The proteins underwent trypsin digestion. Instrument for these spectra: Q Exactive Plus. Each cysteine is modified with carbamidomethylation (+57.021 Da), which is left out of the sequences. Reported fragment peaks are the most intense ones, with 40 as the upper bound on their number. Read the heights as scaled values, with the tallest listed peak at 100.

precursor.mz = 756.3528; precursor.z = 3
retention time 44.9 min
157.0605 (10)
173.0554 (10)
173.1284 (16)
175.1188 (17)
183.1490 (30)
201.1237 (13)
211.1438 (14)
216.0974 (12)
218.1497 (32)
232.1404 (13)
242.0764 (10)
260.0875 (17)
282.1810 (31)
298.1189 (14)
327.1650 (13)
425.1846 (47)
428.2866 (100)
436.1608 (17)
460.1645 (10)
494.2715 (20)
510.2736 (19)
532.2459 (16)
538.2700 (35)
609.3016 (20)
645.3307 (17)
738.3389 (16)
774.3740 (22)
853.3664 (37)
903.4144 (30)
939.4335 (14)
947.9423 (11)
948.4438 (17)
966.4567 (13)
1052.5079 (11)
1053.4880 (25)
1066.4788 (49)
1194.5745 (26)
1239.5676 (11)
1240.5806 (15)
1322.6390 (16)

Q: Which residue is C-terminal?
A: Arginine, symbol R.

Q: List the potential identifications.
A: GDSLSQEDIQKYEEINNER
Match confidence: 99%

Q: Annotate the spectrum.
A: 1066.48 = y(8)+, 903.41 = y(7)+, 1194.57 = y(9)+, 774.37 = y(6)+, 260.09 = b(3)+, 948.44 = y(15)++ iso1, 645.33 = y(5)+, 175.12 = y(1)+, 532.25 = y(4)+, 1322.64 = y(10)+, 738.34 = b(13)-H2O++, 939.43 = y(15)-NH3++, 947.94 = y(15)++, 242.08 = b(3)-H2O+, 460.16 = internal-SQED, 173.06 = b(2)+

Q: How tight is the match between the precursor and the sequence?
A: Taking 756.3523 as the calculated m/z, the error equals +0.7 ppm.

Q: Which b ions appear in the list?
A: b2 and b3.

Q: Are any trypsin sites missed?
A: The sequence shows 1: after K11.